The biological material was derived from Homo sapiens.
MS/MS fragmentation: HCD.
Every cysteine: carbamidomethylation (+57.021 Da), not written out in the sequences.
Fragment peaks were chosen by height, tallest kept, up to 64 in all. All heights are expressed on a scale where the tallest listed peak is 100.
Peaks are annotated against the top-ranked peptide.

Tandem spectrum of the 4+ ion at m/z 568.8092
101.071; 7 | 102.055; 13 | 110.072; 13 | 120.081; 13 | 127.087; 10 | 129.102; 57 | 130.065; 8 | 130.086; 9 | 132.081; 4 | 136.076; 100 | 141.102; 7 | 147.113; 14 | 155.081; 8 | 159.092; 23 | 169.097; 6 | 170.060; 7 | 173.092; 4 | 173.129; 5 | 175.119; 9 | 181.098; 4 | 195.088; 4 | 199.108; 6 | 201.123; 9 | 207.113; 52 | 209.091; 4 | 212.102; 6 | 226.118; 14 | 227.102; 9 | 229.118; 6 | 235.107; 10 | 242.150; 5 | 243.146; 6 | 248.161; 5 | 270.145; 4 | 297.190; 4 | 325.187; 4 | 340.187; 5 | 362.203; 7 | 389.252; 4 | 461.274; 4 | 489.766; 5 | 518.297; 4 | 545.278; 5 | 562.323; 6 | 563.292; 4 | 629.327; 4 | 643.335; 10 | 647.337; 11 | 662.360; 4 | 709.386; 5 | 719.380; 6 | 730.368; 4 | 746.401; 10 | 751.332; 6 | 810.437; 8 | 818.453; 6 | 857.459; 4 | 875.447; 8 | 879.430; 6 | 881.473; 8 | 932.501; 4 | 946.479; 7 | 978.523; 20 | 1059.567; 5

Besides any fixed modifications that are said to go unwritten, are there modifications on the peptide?
Nope.

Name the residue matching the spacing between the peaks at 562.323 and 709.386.
It works out to 147.063, which fits phenylalanine (F) (residue mass 147.068).

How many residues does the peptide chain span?
The peptide has 22 residues.

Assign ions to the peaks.
y1 at 147.113; y2 at 248.161; y3 at 362.203; y4 at 461.274; y5 at 562.323; y6 at 709.386; y7 at 810.437; y8 at 881.473; y9 at 978.523; y9++ at 489.766; y16++ at 857.459; b2 at 235.107; y1-H2O at 129.102; y1-NH3 at 130.086; y3-NH3++ at 173.092; a2 at 207.113; int. GP-CO at 127.087; int. PA-CO at 141.102; int. GP at 155.081; int. PA at 169.097; int. TV-CO at 173.129; int. HG at 195.088; int. TV at 201.123; int. GPG at 212.102; int. NK at 243.146; int. PAT at 270.145; int. KPA at 297.190; int. GPGL at 325.187; int. PGLTHG at 563.292; immonium H at 110.072; immonium F at 120.081; immonium Y at 136.076

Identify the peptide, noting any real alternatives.
1) AYGPGLTHGVVNKPATFTVNTK (0.99)